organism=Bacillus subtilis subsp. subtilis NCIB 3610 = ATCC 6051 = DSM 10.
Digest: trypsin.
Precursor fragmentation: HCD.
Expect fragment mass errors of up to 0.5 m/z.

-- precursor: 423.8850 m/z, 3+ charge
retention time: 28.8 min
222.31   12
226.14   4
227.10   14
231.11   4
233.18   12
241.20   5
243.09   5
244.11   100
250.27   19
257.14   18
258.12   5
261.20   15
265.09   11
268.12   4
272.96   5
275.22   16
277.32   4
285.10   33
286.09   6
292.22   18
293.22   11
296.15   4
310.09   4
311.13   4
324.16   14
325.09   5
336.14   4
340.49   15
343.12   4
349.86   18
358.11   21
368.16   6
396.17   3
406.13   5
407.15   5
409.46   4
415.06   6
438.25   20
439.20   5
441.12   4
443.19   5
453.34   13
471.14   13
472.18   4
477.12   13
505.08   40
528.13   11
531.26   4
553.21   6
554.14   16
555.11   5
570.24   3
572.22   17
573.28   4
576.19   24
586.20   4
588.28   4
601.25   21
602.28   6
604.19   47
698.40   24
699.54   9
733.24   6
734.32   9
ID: HFWTPYYKK
Match confidence: high
Mods: none
Molecular formula: C65H84N14O13
Calculated mass: 1268.6342 Da
Precursor error: -0.8 ppm
Precursor neutral mass: 1268.633 Da
Order not shown by the fragments: H1-F2
Fragment annotation: [(257.14, "a(2) or y(2)-H2O"), (275.22, "y(2)"), (285.10, "b(2)"), (349.86, "y(5) 2+"), (438.25, "y(3)"), (439.20, "y(3) 13C"), (443.19, "a(3)"), (471.14, "b(3)"), (472.18, "b(3) 13C"), (572.22, "b(4)"), (573.28, "b(4) 13C"), (601.25, "y(4)"), (602.28, "y(4) 13C"), (698.40, "y(5)"), (699.54, "y(5) 13C")]